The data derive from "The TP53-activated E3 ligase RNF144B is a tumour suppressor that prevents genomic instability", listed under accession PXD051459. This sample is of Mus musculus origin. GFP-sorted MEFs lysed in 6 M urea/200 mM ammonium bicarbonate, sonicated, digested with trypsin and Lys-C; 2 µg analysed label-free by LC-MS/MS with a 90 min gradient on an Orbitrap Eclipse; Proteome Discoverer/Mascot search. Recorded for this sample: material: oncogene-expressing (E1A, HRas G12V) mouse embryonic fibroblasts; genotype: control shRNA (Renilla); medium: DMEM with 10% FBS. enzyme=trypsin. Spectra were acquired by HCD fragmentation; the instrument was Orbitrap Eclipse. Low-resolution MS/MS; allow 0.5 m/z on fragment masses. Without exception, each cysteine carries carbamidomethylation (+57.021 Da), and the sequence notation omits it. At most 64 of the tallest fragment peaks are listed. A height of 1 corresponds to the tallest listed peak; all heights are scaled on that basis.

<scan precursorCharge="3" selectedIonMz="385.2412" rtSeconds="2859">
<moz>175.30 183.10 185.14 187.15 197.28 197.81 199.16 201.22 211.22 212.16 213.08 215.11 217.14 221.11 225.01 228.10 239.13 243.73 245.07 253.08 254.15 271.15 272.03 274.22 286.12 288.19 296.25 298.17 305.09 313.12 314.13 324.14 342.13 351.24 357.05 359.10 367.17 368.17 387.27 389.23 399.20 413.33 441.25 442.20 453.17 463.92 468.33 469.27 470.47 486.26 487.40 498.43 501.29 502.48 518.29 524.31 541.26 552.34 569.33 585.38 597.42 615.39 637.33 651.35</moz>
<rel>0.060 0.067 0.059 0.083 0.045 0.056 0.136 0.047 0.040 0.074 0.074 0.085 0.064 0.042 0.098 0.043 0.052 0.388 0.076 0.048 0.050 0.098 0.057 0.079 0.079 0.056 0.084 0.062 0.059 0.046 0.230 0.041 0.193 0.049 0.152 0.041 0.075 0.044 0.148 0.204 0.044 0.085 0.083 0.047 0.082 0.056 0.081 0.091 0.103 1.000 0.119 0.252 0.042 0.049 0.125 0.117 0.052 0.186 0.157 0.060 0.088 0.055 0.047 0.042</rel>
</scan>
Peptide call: VKPPFVPTIR (very high, 99%)
Mods: none
Chemical formula: C56H92N14O12
Calculated monoisotopic mass: 1152.7019 Da
Mass error: -0.1 ppm
Matched intensity: 35%
Bond coverage: 5 of 9
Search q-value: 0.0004
Protein match: Serine/threonine-protein kinase N2 (Pkn2, Q8BWW9)
Location: 928-937
Taxon: Mus musculus
Order not fixed by the main ion series: V1-K2, P3-F5, I9-R10
Annotated peaks: y(2)+ = 288.19 | y(3)+ = 389.23 | y(4)+ = 486.26 | y(4)++ = 243.73 | y(5)+ = 585.38 | b(2)+ = 228.10 | b(5)+ = 569.33 | y(2)-NH3+ = 271.15 | y(4)-H2O+ = 468.33 | y(4)-NH3+ = 469.27 | y(4)+ M+1 = 487.40